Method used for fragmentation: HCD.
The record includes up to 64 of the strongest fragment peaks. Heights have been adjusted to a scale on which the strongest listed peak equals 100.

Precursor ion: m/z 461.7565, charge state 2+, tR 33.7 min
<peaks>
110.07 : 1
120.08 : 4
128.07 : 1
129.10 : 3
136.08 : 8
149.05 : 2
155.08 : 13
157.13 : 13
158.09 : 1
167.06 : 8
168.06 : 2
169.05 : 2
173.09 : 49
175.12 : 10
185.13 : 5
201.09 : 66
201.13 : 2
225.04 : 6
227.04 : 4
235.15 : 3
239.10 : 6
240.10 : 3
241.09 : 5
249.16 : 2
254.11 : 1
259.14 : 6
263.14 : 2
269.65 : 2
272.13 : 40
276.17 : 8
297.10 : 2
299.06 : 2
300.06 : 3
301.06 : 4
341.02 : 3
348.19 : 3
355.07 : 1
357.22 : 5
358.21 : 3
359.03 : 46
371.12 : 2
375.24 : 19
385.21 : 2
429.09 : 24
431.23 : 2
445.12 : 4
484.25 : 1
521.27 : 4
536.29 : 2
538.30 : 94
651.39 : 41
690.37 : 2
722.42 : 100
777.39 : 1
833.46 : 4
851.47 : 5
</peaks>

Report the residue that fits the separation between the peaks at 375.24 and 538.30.
It works out to 163.06, which fits tyrosine (Y) (residue mass 163.06).

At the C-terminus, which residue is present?
R, arginine.

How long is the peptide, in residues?
Residues: 8.

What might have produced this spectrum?
AEAIYVTR
Probability correct: 99%
Could also be: none in contention

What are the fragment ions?
* 722.42 = y6
* 538.30 = y4
* 201.09 = b2
* 173.09 = a2
* 651.39 = y5
* 272.13 = b3
* 375.24 = y3
* 157.13 = int. AI-28
* 175.12 = y1
* 276.17 = y2
* 136.08 = Imm-Y
* 259.14 = y2-17
* 357.22 = a4
* 185.13 = int. AI
* 851.47 = y7
* 833.46 = y7-18
* 521.27 = y4-17
* 348.19 = int. AIY
* 358.21 = y3-17
* 235.15 = int. YV-28
* 385.21 = b4
* 269.65 = y4^2
* 201.13 = int. VT
* 263.14 = int. YV
* 158.09 = y1-17
* 254.11 = b3-18

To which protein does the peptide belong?
Nucleoporin Nup43 (NUP43, Q8NFH3), residues 369 to 376.

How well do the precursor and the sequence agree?
Using the theoretical m/z of 461.7533, one obtains an error of +7.0 ppm.